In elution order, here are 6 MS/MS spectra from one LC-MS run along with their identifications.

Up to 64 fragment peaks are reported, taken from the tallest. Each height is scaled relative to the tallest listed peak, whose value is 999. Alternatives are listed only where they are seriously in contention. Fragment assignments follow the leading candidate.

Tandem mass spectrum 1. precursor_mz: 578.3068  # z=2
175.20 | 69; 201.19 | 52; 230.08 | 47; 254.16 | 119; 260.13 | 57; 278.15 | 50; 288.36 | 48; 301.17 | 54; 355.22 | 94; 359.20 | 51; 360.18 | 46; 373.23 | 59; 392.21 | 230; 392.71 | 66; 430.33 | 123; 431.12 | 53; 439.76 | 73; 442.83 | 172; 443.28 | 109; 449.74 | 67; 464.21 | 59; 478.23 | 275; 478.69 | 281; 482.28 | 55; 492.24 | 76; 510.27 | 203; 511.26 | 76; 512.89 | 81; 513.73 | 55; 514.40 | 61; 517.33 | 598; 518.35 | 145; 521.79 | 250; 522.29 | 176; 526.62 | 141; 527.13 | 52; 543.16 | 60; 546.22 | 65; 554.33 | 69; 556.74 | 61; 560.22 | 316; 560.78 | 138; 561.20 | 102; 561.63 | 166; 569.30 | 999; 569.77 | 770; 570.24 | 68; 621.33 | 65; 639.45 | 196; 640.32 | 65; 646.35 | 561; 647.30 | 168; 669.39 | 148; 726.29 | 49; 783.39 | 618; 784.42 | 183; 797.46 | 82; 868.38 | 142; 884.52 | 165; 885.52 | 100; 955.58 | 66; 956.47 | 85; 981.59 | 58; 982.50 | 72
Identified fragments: 175.20 y1 +R, 288.36 y2 +L, 359.20 y3 +A, 430.33 y4 +A, 517.33 y5 +S, 646.35 y6 +E, 783.39 y7 +H, 392.21 y7²⁺, 884.52 y8 +T, 442.83 y8²⁺, 955.58 y9 +A, 478.23 y9²⁺, 521.79 y10²⁺ +S, 201.19 b2 +LS, 373.23 b4 +AT, 510.27 b5 +H, 639.45 b6 +E, 726.29 b7 +S, 797.46 b8 +A, 868.38 b9 +A, 981.59 b10 +L, 512.89 y10-H2O²⁺, 254.16 b3-H2O, 355.22 b4-H2O, 492.24 b5-H2O, 621.33 b6-H2O, 569.30 precursor-H2O²⁺, 511.26 b5 iso1, 518.35 y5 iso1, 640.32 b6 iso1, 647.30 y6 iso1, 784.42 y7 iso1, 885.52 y8 iso1
Peptide matches: {"LSATHESAALR": "99%"}
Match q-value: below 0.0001

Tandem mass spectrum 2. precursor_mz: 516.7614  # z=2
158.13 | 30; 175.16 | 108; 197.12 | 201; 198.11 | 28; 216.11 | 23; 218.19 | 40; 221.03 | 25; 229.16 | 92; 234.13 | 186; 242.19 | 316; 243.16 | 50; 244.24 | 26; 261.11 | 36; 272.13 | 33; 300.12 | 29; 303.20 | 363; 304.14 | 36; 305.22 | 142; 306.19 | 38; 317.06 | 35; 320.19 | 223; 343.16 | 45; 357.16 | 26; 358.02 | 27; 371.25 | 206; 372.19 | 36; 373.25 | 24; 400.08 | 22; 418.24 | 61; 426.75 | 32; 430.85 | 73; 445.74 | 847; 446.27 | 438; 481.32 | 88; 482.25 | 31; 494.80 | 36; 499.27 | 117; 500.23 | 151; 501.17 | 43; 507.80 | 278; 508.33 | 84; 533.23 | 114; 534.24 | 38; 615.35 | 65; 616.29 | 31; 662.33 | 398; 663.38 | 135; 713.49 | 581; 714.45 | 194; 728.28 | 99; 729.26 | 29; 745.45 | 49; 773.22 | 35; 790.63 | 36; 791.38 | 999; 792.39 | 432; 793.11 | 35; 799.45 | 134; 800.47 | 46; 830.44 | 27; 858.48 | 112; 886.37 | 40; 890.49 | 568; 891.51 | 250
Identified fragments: 234.13 y2 +SK, 305.22 y3 +A, 418.24 y4 +L, 533.23 y5 +D, 662.33 y6 +E, 791.38 y7 +E, 890.49 y8 +V, 445.74 y8²⁺, 481.32 y9²⁺ +A, 242.19 b3 +AAV, 371.25 b4 +E, 500.23 b5 +E, 615.35 b6 +D, 728.28 b7 +L, 799.45 b8 +A, 886.37 b9 +S, 216.11 y2-H2O, 343.16 a4, 507.80 precursor-H2O²⁺, 372.19 b4 iso1, 501.17 b5 iso1, 534.24 y5 iso1, 616.29 b6 iso1, 663.38 y6 iso1, 729.26 b7 iso1, 792.39 y7 iso1, 800.47 b8 iso1, 891.51 y8 iso1
Peptide matches: {"AAVEEDLASK": "99%"}
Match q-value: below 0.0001

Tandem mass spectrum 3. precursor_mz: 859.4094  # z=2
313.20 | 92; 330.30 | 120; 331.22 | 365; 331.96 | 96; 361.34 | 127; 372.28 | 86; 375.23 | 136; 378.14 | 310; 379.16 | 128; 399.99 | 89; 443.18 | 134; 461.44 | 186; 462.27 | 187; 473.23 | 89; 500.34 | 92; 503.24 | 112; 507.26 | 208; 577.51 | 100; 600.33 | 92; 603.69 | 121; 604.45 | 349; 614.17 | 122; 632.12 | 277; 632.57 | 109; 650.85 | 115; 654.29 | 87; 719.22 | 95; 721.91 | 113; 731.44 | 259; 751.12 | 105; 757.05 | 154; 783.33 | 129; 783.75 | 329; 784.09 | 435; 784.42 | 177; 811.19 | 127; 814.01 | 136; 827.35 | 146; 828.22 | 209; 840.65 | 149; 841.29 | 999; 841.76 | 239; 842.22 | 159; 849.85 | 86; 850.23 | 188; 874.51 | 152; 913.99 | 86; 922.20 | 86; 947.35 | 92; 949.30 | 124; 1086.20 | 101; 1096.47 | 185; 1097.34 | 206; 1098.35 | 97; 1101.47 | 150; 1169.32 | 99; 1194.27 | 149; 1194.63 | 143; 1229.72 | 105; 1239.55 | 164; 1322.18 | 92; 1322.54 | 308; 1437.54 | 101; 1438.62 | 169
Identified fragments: 375.23 y3 +EAR, 503.24 y4 +Q, 632.12 y5 +E, 731.44 y6 +V, 1101.47 y9 +QEI, 1229.72 y10 +Q, 361.34 b3 +M[Oxidation]VN, 874.51 b7, 600.33 b5-NH3
Peptide matches: {"M[Oxidation]VNQQQEIVEQEAR": "90%"}
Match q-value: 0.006

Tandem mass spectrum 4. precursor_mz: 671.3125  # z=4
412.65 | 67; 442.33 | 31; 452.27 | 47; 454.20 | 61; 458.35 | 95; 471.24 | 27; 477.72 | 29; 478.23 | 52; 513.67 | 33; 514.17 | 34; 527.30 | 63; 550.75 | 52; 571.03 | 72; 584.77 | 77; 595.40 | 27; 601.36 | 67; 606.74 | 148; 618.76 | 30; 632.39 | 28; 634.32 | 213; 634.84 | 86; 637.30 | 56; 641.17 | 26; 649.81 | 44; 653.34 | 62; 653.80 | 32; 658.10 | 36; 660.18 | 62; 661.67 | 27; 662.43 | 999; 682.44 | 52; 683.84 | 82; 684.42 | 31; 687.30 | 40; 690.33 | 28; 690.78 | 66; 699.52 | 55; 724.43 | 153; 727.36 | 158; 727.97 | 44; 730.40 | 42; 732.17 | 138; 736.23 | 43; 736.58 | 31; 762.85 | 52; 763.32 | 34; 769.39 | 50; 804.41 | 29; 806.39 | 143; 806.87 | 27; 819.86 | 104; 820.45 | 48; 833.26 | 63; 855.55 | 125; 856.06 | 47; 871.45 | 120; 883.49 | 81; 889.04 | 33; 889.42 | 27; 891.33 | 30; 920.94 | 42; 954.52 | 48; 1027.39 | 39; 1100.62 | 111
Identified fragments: 458.35 y4, 595.40 y5 +H, 682.44 y6 +S, 769.39 y7 +S, 883.49 y8 +N, 954.52 y9 +A, 634.32 y12²⁺ +VDV, 683.84 y13²⁺ +V, 727.36 y14²⁺ +S, 819.86 y16²⁺ +NA, 855.55 y17²⁺ +A, 732.17 y21³⁺, 687.30 b7-H2O, 806.39 b16-H2O²⁺
Peptide matches: {"QGSSETDHMANASVVDVANSSHPTLK": "99%"}
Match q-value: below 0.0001

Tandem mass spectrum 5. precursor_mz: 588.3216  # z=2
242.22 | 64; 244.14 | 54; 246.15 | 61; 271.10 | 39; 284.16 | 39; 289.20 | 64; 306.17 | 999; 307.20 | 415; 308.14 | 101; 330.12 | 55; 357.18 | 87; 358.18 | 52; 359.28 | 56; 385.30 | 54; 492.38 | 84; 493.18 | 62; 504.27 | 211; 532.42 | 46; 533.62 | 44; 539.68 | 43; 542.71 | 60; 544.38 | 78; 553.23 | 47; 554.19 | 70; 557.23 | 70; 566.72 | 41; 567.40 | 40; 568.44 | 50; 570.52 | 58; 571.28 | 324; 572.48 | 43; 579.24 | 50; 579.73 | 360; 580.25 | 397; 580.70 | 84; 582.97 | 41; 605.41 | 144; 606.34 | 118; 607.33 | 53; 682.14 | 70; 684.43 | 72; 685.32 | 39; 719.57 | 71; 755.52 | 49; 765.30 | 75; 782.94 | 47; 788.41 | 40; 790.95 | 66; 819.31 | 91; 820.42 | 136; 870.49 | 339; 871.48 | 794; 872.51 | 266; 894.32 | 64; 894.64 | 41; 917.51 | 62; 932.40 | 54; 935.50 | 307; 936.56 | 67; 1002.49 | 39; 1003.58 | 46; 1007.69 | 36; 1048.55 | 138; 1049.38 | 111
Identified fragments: 306.17 y2 +MR, 605.41 y5 +LAD, 819.31 y7 +TI, 242.22 b2 +KI, 357.18 b3 +D, 571.28 b5 +TI, 684.43 b6 +L, 755.52 b7 +A, 870.49 b8 +D, 289.20 y2-NH3, 917.51 y8-NH3, 492.38 y4 or b9-H2O²⁺, 579.73 precursor-H2O²⁺, 580.25 precursor-NH3²⁺, 572.48 b5 iso1, 685.32 b6 iso1
Peptide matches: {"KIDTILADMR": "99%"}
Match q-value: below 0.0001

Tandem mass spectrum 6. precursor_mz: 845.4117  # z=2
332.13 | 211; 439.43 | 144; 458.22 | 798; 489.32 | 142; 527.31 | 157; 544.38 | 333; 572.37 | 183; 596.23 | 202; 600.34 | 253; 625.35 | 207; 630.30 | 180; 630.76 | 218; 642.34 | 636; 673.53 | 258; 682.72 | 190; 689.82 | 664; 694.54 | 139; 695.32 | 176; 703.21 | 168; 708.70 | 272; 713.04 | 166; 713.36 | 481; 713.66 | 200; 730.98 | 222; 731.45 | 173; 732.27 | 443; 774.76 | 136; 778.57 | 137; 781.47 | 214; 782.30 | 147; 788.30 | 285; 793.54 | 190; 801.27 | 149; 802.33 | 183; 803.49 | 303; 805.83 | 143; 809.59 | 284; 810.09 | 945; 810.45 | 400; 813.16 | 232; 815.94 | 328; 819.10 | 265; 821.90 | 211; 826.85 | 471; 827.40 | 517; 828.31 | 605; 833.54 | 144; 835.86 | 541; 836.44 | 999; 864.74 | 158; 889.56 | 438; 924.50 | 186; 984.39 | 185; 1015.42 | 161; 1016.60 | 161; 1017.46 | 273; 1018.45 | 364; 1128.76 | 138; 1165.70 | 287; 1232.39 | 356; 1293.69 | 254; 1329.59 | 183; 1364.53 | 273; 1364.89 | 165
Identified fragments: 458.22 y3 +PWR, 572.37 y4 +N, 788.30 y6 +DT, 889.56 y7 +T, 1018.45 y8 +E, 1364.53 y11 +AQM[Oxidation], 682.72 y11²⁺, 732.27 y12²⁺ +V, 801.27 b7, 1017.46 b9 +TD, 1329.59 b12 +TNP, 836.44 precursor-H2O²⁺
Peptide matches: {"ILVAQM[Oxidation]ETDTNPWR": "99%"}
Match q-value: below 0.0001

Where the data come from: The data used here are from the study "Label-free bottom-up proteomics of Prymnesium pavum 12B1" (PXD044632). The sample under study is from Prymnesium parvum. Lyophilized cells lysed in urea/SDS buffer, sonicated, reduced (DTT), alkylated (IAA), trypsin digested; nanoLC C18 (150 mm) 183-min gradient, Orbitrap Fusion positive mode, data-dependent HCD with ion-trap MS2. Sample details: strain: 12B1; material: lyophilized cell pellet; extract: tryptic peptides (urea/SDS lysate). The sample was digested using trypsin. Which instrument and fragmentation? Orbitrap Fusion and CID. Low-resolution MS/MS; allow 0.5 m/z on fragment masses.